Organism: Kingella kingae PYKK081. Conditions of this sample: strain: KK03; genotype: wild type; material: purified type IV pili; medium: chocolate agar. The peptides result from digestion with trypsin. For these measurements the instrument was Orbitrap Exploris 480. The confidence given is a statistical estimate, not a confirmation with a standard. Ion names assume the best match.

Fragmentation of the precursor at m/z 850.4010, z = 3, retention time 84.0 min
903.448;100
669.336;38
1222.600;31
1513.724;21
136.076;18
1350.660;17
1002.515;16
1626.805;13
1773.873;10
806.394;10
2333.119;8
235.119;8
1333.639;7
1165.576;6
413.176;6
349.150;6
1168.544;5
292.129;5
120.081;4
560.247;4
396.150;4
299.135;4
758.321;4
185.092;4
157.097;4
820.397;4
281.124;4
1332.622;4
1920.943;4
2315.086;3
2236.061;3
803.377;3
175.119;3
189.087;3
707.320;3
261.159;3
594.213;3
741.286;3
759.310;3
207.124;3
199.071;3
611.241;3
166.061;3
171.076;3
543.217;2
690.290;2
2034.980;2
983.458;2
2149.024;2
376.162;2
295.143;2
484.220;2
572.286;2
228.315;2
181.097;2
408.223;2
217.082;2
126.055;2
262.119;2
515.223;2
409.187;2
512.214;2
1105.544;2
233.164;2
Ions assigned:
120.08 → Imm-F
136.08 → Imm-Y
157.10 → internal SP-CO
175.12 → y1
185.09 → internal SP
189.09 → a2
199.07 → b2-H2O
207.12 → internal PH-CO
217.08 → b2
233.16 → internal FL-CO
235.12 → internal PH
261.16 → internal FL
262.12 → internal NF
281.12 → internal PSN-H2O
292.13 → internal YQ
295.14 → internal FF
299.14 → internal PSN
349.15 → internal YQG
376.16 → internal NNF
409.19 → internal NFF
413.18 → internal PSNN
512.21 → internal YQGY
560.25 → internal PSNNF
572.29 → y4
611.24 → b6-H2O
669.34 → y5
707.32 → internal PSNNFF
806.39 → y6
903.45 → y7
1002.52 → y8
1165.58 → y9
1222.60 → y10
1333.64 → y11-NH3
1350.66 → y11
1513.72 → y12
1626.81 → y13
1773.87 → y14
1920.94 → y15
2034.98 → y16
2149.02 → y17
2236.06 → y18
2315.09 → y19-H2O
2333.12 → y19
Interpretation: ESPSNNFFLYQGYVPHPYAYR
Probability correct: 99%
Elemental formula: C121H161N29O33 | Theoretical neutral mass: 2548.1812 Da | Mass error: +0.0 ppm | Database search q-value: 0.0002 | Order not fixed by the main ion series: E1-S2, Y18-Y20